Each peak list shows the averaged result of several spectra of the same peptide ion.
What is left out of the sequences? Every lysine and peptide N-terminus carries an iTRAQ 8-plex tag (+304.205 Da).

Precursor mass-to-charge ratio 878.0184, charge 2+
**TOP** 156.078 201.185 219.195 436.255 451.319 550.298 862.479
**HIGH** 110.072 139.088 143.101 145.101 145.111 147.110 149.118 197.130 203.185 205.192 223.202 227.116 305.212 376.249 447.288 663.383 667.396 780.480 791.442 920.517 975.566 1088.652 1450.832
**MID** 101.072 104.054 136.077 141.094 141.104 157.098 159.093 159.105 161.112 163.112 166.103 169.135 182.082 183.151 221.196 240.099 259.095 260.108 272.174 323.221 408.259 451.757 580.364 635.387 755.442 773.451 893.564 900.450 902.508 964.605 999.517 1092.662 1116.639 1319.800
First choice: MNIQALLSEK 99%
PTMs: only the fixed ones
Elemental formula: C63[13C]14H135N19[15N]2O22S
Explained intensity: 38%
Bond coverage: 9 of 9
Taxon: Escherichia coli
Residues the ladder does not order: none
Peaks accounted for: 550.298 = b2 | 436.255 = b1 | 862.479 = b5 | 451.319 = y1 | 447.288 = y5(2+) | 791.442 = b4 | 975.566 = b6 | 305.212 = cleaved tag | 663.383 = b3 | 667.396 = y3 | 1088.652 = b7 | 780.480 = y4 | 104.054 = imm(M) | 635.387 = a3 | 408.259 = a1 | 101.072 = imm(Q) | 964.605 = y6 | 893.564 = y5 | 1092.662 = y7 | 580.364 = y2 | 1319.800 = y9

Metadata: The specimen is from Escherichia coli. Peptides were fragmented with HCD.